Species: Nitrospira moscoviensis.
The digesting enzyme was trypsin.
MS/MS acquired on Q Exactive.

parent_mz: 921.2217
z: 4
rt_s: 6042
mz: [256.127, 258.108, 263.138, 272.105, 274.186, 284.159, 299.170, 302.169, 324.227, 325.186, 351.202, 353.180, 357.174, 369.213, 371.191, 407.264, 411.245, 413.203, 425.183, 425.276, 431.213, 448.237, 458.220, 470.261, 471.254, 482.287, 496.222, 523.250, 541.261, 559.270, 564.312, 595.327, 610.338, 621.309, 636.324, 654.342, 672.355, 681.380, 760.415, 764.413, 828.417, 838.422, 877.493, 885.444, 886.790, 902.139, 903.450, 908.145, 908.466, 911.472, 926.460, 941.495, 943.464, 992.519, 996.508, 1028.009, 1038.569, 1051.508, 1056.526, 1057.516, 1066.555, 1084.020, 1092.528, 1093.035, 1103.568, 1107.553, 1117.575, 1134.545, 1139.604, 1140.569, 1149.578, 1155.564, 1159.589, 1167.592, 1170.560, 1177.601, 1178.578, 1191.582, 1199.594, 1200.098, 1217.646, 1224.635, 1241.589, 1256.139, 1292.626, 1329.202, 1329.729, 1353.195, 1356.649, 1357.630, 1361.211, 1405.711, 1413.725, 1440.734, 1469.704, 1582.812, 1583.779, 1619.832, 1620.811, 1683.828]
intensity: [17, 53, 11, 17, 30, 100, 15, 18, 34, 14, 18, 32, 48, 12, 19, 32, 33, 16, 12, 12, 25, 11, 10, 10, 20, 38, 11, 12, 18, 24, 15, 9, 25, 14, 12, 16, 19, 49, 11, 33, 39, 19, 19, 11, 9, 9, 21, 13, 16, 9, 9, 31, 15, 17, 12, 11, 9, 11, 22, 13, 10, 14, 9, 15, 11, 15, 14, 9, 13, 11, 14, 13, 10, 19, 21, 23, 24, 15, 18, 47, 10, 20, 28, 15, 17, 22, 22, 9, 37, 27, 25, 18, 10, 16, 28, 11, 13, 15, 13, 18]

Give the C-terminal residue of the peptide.
Residue: arginine (R).

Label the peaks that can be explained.
* 274.186 = y2
* 411.245 = y3
* 482.287 = y4
* 610.338 = y5
* 681.380 = y6
* 828.417 = y7
* 941.495 = y8
* 471.254 = y8^2+
* 1056.526 = y9
* 1170.560 = y10
* 1241.589 = y11
* 621.309 = y11^2+
* 1356.649 = y12
* 1469.704 = y13
* 1582.812 = y14
* 1683.828 = y15
* 1028.009 = y18^2+
* 1092.528 = y19^2+
* 1199.594 = y21^2+
* 1256.139 = y22^2+
* 1361.211 = y24^2+
* 302.169 = b3
* 431.213 = b4
* 559.270 = b5
* 672.355 = b6
* 764.413 = y7-64
* 877.493 = y8-64
* 992.519 = y9-64
* 1177.601 = y11-64
* 1292.626 = y12-64
* 1405.711 = y13-64
* 1084.020 = y19-17^2+
* 1140.569 = y20-17^2+
* 284.159 = b3-18
* 413.203 = b4-18
* 541.261 = b5-18
* 654.342 = b6-18
* 943.464 = b9-18
* 256.127 = int(SAP)
* 258.108 = int(EQ)
* 324.227 = int(PIL)
* 353.180 = int(EQI-18)
* 357.174 = int(VEQ)
* 369.213 = int(SAPI)
* 371.191 = int(EQI)
* 425.276 = int(PILT)
* 458.220 = int(TVEQ)
* 470.261 = int(VEQI)
* 1093.035 = y19^2+ isotope
* 1200.098 = y21^2+ isotope

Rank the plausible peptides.
TTVEQIMSAPILTIEENKTLLDANDLM(+15.99)AQAHVR (0.99)

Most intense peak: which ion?
At m/z 284.159: b3-18, corresponding to the first 3 residues (TTV), charge 1+ after loss of water.